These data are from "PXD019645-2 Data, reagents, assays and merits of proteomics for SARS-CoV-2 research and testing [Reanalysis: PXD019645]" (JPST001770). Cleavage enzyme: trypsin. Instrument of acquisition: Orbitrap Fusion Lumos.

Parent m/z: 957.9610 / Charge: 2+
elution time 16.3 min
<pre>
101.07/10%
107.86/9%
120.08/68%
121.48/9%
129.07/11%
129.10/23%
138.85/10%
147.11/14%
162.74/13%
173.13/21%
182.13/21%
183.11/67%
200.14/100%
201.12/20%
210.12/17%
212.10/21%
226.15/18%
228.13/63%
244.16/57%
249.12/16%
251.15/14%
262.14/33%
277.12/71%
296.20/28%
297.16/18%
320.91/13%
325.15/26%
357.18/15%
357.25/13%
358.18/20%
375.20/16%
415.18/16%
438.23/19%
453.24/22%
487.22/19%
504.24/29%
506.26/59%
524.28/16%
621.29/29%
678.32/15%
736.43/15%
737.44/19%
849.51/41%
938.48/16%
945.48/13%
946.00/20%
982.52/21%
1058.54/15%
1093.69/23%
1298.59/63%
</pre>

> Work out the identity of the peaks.
147.11 = y1, 262.14 = y2, 506.26 = y4, 621.29 = y5, 938.48 = y8, 1298.59 = y12, 228.13 = b2, 375.20 = b3, 504.24 = b4, 129.10 = y1-H2O, 210.12 = b2-H2O, 358.18 = b3-NH3, 487.22 = b4-NH3, 101.07 = a1, 200.14 = a2, 173.13 = int IS-CO, 183.11 = int IS-H2O, 201.12 = int IS, 249.12 = int FE-CO, 277.12 = int FE, 120.08 = Imm-F

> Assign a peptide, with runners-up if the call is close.
QVFEISSGEGFLDMIDK, 0.99

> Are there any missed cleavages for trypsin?
Missed sites: 0.

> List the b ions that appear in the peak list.
b2, b3 and b4.

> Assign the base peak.
At m/z 200.14: a2, corresponding to the first 2 residues (QV), charge 1+, minus CO.

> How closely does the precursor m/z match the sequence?
The deviation from the calculated m/z of 957.9613 is -0.3 ppm.